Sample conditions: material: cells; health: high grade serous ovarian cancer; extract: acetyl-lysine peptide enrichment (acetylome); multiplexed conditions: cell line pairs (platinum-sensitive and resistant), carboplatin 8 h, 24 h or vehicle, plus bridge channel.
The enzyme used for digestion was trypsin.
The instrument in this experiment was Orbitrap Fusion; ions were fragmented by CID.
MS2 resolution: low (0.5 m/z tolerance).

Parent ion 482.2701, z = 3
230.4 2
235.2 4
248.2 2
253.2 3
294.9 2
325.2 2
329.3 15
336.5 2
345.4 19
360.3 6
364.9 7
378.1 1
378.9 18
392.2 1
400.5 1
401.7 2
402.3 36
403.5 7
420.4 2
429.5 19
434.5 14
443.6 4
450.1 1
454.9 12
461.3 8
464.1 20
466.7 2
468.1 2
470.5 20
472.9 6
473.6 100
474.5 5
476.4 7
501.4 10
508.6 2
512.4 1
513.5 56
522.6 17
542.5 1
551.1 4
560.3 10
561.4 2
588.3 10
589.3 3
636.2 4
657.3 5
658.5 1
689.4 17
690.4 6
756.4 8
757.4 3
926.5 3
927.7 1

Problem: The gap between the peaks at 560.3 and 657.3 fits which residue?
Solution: A difference of 97.0 is observed; it matches proline (P), residue mass 97.1.

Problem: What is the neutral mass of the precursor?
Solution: 1443.788 Da, calculated as (m/z − 1.00728) × 3.

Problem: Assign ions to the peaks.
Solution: y3 +GK(ac)R = 402.3, y4 +V = 501.4, y5 +S = 588.3, y6 +T = 689.4, y8(2+) +PV = 443.6, b4 = 560.3, b5 +P = 657.3, b5(2+) = 329.3, b6 +V = 756.4, b6(2+) = 378.9, b7(2+) +T = 429.5, b8(2+) +S = 472.9, b9(2+) +V = 522.6, b10(2+) +G = 551.1, b11(2+) +K(ac) = 636.2, y8-H2O(2+) = 434.5, b8-H2O = 926.5, b9-H2O(2+) = 513.5, y6(2+) or y2 = 345.4, prec-H2O(3+) = 476.4, y3 iso1 = 403.5, b4 iso1 = 561.4, y5 iso1 = 589.3, b5 iso1 = 658.5, y6 iso1 = 690.4, b6 iso1 = 757.4

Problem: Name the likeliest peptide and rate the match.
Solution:
  (tmt)-SGADPVTSVGK(ac)R (prob. 99%)